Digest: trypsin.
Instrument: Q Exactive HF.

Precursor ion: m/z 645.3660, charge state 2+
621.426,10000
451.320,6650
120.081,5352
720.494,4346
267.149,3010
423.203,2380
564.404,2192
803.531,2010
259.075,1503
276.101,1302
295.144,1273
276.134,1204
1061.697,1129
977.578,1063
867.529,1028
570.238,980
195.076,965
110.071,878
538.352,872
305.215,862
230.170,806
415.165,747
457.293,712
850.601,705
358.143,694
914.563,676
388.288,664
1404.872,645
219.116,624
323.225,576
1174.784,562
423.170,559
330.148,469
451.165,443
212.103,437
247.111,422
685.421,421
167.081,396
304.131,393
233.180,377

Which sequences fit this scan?
FFQM[Oxidation]VGLK[TMTpro] [99%]

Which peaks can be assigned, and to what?
451.32 (y1), 564.40 (y2), 621.43 (y3), 720.49 (y4), 867.53 (y5), 295.14 (b2), 423.20 (b3), 570.24 (b4), 803.53 (y5-CH4SO), 267.15 (a2), 219.12 (int(M[Oxidation]V-CO)), 247.11 (int(M[Oxidation]V)), 276.10 (int(QM[Oxidation])), 276.13 (int(FQ)), 304.13 (int(M[Oxidation]VG)), 423.17 (int(FQM[Oxidation])), 120.08 (F immonium), 305.22 (intact tag)

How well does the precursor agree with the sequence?
Using the theoretical m/z of 645.3660, one obtains an error of 0.0 ppm.

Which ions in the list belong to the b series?
b2, b3 and b4.

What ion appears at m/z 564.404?
You are looking at y2 at m/z 564.404, which corresponds to the last 2 residues (LK), charge 1+.